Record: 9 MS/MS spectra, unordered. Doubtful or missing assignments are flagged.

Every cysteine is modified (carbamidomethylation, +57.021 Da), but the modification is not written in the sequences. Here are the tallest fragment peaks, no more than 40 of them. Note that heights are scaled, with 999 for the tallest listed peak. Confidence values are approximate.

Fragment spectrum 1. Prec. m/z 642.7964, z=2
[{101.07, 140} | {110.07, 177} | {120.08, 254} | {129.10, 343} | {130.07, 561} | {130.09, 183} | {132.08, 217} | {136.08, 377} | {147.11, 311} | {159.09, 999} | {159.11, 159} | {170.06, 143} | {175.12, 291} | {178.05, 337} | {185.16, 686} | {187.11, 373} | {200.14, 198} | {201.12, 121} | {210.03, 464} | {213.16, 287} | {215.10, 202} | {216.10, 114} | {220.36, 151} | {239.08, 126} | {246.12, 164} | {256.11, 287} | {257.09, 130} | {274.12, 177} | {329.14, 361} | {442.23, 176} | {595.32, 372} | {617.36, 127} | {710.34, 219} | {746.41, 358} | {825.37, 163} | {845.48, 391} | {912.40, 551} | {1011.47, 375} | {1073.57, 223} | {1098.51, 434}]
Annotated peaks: 136.08 -> imm. Y | 159.09 -> imm. W | 175.12 -> y1 | 246.12 -> a2 | 256.11 -> b2-H2O | 274.12 -> b2 | 595.32 -> y5 | 710.34 -> y6 | 825.37 -> y7 | 912.40 -> y8 | 1011.47 -> y9 | 1098.51 -> y10
Likeliest peptide: WSVSDDGLSYR
Chance of being right: 99%
Modifications: none | Neutral mass: 1283.578 Da

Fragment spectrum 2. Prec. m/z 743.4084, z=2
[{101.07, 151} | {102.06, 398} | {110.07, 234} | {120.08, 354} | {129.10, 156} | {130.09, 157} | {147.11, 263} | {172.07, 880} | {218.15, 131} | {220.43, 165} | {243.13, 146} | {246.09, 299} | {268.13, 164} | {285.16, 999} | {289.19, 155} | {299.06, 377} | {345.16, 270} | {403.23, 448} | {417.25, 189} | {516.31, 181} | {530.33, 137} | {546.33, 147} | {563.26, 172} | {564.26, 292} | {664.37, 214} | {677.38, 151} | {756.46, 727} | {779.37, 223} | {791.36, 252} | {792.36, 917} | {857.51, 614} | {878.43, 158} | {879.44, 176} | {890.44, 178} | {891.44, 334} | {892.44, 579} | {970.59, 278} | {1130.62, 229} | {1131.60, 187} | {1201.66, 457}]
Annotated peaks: 129.10 -> y1-H2O | 130.09 -> y1-NH3 | 147.11 -> y1 | 172.07 -> b2 | 268.13 -> b3-NH3 | 285.16 -> b3 | 345.16 -> int(LAC) | 546.33 -> y6 | 677.38 -> y14-H2O²⁺ | 756.46 -> y8 | 857.51 -> y9 | 970.59 -> y10 | 1130.62 -> y11 | 1201.66 -> y12
Likeliest peptide: NGLACITPLSAAGLK
Chance of being right: 99%
Modifications: only the fixed ones | Neutral mass: 1484.802 Da

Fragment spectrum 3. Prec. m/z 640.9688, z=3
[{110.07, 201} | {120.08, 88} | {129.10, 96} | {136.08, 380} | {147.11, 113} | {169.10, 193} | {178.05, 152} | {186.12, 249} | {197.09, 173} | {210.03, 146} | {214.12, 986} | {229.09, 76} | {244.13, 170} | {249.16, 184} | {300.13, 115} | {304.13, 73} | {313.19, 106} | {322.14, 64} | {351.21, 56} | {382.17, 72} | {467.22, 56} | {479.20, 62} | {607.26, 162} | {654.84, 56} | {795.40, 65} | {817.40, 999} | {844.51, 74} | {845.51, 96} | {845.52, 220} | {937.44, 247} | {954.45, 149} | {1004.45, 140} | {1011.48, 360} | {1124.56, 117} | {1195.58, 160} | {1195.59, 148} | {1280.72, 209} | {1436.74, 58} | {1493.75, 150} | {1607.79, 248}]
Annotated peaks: 110.07 -> imm. H | 120.08 -> imm. F | 129.10 -> y1-H2O | 136.08 -> imm. Y | 147.11 -> y1 | 244.13 -> b3 | 937.44 -> y8
Likeliest peptide: SGVMLTGSHNPPDYNGFK
Chance of being right: 60%
Not ruled out: something else (40%)
Neutral mass: 1919.885 Da

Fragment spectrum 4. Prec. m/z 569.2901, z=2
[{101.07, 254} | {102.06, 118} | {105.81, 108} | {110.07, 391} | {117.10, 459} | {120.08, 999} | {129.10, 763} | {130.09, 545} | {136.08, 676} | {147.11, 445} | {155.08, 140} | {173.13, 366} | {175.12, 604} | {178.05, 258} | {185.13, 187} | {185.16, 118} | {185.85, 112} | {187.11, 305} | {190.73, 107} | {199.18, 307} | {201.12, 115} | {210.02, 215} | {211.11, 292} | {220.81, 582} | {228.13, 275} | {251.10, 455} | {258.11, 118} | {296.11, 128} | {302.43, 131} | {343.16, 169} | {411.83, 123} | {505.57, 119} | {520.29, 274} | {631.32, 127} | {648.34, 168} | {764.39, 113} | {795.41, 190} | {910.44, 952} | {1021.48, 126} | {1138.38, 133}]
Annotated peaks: 101.07 -> imm. Q | 120.08 -> imm. F | 175.12 -> y1 | 211.11 -> b2-NH3 | 228.13 -> b2 | 343.16 -> b3 | 520.29 -> y4 | 631.32 -> y5-NH3 | 648.34 -> y5 | 795.41 -> y6 | 910.44 -> y7 | 1021.48 -> y8-NH3
Likeliest peptide: VQDFQMTLR
Chance of being right: 99%
Modifications: none | Neutral mass: 1136.566 Da

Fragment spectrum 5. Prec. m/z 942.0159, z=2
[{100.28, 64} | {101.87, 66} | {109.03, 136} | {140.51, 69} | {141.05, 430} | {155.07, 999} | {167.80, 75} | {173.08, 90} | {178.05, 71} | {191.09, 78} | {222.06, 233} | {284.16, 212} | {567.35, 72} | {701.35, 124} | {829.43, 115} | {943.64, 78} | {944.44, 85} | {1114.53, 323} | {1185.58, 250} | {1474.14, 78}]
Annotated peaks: 284.16 -> b3-H2O | 567.35 -> b6-H2O | 701.35 -> y7 | 944.44 -> y9 | 1114.53 -> y11 | 1185.58 -> y12
Likeliest peptide: STLLGLLAGLDQPSGGEVR
Chance of being right: 90%
Modifications: none | Neutral mass: 1882.017 Da

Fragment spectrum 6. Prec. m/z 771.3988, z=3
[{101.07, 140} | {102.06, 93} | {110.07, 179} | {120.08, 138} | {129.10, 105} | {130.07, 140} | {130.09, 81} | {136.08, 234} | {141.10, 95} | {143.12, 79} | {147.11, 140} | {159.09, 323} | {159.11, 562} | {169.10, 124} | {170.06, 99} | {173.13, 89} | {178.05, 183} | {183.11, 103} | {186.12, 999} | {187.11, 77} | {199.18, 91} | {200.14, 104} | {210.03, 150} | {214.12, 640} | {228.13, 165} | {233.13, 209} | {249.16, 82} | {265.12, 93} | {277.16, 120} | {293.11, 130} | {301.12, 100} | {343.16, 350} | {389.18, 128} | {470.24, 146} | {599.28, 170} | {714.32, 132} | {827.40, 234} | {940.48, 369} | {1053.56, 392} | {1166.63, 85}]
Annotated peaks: 101.07 -> imm. Q | 102.06 -> imm. E | 110.07 -> imm. H | 136.08 -> imm. Y | 186.12 -> a2 | 200.14 -> int(VQ-CO) | 214.12 -> b2 | 228.13 -> int(VQ) | 293.11 -> int(EY) | 343.16 -> b3 | 470.24 -> y4 | 599.28 -> y5 | 714.32 -> y6 | 827.40 -> y7 | 940.48 -> y8 | 1053.56 -> y9 | 1166.63 -> y10
Likeliest peptide: NVEYIVQGDQILLIDEHTGR
Chance of being right: 90%
Modifications: none | Neutral mass: 2311.175 Da

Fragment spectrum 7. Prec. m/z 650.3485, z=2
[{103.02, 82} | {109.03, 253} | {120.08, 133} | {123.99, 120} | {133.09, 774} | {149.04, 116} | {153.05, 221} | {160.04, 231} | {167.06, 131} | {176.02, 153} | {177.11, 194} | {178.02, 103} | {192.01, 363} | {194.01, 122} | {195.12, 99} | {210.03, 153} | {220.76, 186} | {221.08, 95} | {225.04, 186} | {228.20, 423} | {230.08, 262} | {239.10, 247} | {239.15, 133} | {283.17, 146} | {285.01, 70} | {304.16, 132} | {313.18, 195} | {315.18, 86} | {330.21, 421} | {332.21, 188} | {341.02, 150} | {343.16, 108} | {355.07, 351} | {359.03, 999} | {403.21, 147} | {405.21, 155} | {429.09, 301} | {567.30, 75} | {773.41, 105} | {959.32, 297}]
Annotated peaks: 230.08 -> b2 | 304.16 -> y2 | 343.16 -> b3 | 773.41 -> y7
Likeliest peptide: DNLLAAILGDER
Chance of being right: 90%
Modifications: none | Neutral mass: 1298.682 Da

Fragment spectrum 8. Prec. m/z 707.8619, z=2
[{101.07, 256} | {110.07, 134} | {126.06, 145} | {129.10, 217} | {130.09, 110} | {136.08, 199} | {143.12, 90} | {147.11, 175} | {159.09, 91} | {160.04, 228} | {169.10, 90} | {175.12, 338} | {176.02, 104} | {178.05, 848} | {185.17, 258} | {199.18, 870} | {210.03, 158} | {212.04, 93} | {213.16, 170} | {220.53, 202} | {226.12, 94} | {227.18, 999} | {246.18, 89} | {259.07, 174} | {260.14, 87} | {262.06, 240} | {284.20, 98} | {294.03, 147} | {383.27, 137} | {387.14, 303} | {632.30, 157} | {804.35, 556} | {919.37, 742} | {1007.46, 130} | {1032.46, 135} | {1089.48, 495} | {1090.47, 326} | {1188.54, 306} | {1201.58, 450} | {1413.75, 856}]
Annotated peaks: 101.07 -> imm. Q | 175.12 -> y1 | 185.17 -> int(LV-CO) | 199.18 -> a2 | 213.16 -> int(LV) | 227.18 -> b2 | 383.27 -> b4 | 632.30 -> y5 | 804.35 -> y7 | 919.37 -> y8 | 1032.46 -> y9 | 1089.48 -> y10 | 1188.54 -> y11
Likeliest peptide: LLVGIDGDEQAER
Chance of being right: 99%
Modifications: none | Neutral mass: 1413.709 Da

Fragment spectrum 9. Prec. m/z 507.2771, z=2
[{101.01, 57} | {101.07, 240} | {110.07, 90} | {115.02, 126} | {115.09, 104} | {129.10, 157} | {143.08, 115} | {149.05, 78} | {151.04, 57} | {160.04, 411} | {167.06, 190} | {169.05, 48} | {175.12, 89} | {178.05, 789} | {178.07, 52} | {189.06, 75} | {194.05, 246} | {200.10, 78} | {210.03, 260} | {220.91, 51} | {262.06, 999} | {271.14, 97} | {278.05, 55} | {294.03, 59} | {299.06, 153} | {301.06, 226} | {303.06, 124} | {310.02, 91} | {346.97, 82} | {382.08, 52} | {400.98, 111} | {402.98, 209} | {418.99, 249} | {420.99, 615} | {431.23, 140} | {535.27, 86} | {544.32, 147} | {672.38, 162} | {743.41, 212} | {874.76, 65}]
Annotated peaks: 101.07 -> imm. Q | 115.09 -> a2 | 143.08 -> b2 | 175.12 -> y1 | 271.14 -> b3 | 431.23 -> y4 | 544.32 -> y5 | 672.38 -> y6 | 743.41 -> y7
Likeliest peptide: AAQAQLANAR
Chance of being right: 90%
Modifications: none | Neutral mass: 1012.540 Da

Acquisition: The protein sample was treated with trypsin for digestion. Acquisition was done on Orbitrap Fusion. The peak lists were processed by MaxQuant, which moves fragments of known charge to their 1+ m/z.